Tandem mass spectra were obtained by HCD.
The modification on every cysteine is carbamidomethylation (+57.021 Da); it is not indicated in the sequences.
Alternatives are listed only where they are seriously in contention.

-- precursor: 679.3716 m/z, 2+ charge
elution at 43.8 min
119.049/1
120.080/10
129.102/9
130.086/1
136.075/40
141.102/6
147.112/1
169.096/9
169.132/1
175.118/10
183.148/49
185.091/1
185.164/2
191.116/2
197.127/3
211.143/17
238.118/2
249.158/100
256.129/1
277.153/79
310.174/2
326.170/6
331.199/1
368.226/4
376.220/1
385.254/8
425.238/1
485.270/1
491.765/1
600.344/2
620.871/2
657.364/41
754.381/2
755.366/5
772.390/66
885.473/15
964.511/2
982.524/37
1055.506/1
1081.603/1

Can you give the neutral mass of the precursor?
Subtract 1.00728 from the m/z and multiply the result by 2: 1356.729 Da.

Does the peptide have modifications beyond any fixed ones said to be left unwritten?
Yes (deamidation on N6).

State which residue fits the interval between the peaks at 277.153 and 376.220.
The two peaks differ by 99.067; this matches valine (V), residue mass 99.068.

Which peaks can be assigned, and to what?
175.118 [y1 +R]; 385.254 [y3 +PI]; 600.344 [y5 +SQ]; 657.364 [y6 +G]; 772.390 [y7 +N[+0.9840]]; 885.473 [y8 +L]; 982.524 [y9 +P]; 491.765 [y9 2+]; 1081.603 [y10 +V]; 277.153 [b2 +LY]; 376.220 [b3 +V]; 368.226 [y3-NH3]; 754.381 [y7-H2O]; 755.366 [y7-NH3]; 964.511 [y9-H2O]; 249.158 [a2]; 169.132 [internal VP-CO]; 183.148 [internal PL-CO]; 197.127 [internal VP]; 211.143 [internal PL]; 326.170 [internal PLN[+0.9840]]; 425.238 [internal VPLN[+0.9840]]; 136.075 [imm(Y)]

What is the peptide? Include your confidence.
{"LYVPLN[+0.9840]GSQPIR": 0.99}

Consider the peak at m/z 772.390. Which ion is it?
The ion observed at m/z 772.390 is y7. It represents the last 7 residues (NGSQPIR), charge 1+.